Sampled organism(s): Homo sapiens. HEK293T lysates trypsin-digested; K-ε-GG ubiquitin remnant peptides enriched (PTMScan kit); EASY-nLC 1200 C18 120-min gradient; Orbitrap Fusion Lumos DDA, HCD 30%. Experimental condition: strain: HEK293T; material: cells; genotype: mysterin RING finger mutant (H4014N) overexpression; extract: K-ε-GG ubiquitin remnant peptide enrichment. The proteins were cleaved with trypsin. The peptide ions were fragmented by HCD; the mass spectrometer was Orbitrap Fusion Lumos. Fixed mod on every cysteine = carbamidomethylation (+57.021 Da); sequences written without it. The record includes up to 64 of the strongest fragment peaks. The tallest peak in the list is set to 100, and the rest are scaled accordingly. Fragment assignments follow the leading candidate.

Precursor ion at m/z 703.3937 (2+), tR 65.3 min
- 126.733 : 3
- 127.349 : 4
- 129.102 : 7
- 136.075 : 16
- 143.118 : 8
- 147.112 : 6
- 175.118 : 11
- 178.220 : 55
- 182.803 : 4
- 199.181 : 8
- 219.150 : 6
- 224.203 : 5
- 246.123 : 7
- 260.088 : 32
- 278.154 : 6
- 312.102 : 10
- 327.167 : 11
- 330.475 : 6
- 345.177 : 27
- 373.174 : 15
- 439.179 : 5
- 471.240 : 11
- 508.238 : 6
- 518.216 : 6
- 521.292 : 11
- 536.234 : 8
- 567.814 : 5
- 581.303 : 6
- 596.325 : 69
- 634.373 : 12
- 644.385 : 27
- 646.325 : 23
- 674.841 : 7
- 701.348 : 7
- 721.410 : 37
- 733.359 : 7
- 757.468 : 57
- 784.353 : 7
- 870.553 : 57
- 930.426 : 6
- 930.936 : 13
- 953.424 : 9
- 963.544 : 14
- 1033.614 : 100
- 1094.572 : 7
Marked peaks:
136.08 → imm(Y)
175.12 → y1
260.09 → b3
345.18 → a4
373.17 → b4
508.24 → a5
536.23 → b5
644.39 → y4
757.47 → y5
870.55 → y6
1033.61 → y7
Leading candidate: SDGIYIINLK[+114.0429]R
Conf.: 99%
Competing matches: none close
Elemental formula: C62H104N18O19
Calculated monoisotopic mass: 1404.7725 Da
Precursor neutral mass: 1404.773 Da